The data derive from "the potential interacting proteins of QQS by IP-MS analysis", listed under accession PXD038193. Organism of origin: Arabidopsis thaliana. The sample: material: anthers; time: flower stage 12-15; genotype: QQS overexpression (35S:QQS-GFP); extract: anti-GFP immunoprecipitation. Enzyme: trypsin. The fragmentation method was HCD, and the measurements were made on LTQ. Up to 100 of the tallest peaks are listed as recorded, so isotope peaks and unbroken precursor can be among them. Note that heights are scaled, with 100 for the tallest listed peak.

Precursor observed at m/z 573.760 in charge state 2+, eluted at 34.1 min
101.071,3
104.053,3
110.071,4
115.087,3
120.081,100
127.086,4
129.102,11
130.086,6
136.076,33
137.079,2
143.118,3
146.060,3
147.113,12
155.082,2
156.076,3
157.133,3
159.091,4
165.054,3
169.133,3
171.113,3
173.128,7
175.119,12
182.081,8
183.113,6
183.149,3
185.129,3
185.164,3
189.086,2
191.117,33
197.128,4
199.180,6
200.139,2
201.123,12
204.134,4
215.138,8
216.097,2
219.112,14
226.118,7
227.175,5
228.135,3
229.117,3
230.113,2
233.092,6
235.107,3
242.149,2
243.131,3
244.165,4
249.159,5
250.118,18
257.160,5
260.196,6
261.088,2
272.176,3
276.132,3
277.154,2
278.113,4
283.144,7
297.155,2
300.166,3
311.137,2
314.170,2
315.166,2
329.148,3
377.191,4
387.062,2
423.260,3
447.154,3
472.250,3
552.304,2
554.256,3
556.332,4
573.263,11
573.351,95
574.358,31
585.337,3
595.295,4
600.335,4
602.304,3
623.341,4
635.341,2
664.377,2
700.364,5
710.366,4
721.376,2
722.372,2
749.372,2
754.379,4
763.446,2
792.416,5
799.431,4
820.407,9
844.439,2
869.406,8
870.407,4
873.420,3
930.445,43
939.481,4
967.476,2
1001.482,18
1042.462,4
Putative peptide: NYDMAEYLK 0.99
Calculated monoisotopic mass: 1145.5063 Da; Taxon: Arabidopsis thaliana; Measured neutral mass: 1145.505 Da; Residues the ladder does not order: N1-Y2
Identified fragments:
104.053: Imm-M
129.102: y1-H2O
130.086: y1-NH3
136.076: Imm-Y
137.079: Imm-Y iso1
147.113: y1
250.118: a2
260.196: y2
261.088: b2-NH3
278.113: b2
423.260: y3
552.304: y4
623.341: y5
754.379: y6
869.406: y7
870.407: y7 iso1